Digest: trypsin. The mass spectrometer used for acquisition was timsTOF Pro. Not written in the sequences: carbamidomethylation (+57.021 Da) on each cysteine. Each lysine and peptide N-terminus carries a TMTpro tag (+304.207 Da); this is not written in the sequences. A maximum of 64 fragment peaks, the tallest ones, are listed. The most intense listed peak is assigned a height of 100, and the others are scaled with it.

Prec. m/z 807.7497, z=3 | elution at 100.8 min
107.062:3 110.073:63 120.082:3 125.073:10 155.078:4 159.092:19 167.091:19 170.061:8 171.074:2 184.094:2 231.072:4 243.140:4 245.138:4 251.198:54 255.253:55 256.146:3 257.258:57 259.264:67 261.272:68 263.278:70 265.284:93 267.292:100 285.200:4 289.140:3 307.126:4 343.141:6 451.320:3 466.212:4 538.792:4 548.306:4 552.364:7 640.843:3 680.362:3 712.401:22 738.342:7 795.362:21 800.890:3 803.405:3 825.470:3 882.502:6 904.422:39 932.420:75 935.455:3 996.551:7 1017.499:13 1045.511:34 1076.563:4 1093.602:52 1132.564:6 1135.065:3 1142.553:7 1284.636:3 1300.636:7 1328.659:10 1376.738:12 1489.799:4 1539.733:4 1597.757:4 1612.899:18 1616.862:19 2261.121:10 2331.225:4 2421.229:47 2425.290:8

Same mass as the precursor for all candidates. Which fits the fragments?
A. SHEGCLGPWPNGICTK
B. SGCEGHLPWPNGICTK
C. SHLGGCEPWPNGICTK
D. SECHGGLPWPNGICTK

The answer is SGCEGHLPWPNGICTK, option B. Count of matched b and y ions: 13 for A, 17 for B, 13 for C and 15 for D.

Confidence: 99%
Fragment annotation:
110.073 imm(H)
159.092 imm(W)
451.320 y1
538.792 y7-NH3++
552.364 y2
680.362 y9-NH3++
712.401 y3
738.342 b4
795.362 b5
825.470 y4
882.502 y5
904.422 a6
932.420 b6
935.455 b14++
996.551 y6
1045.511 b7
1076.563 y7-NH3
1093.602 y7
1142.553 b8
1300.636 a9
1328.659 b9
1376.738 y9
1489.799 y10
1539.733 b11
2421.229 prec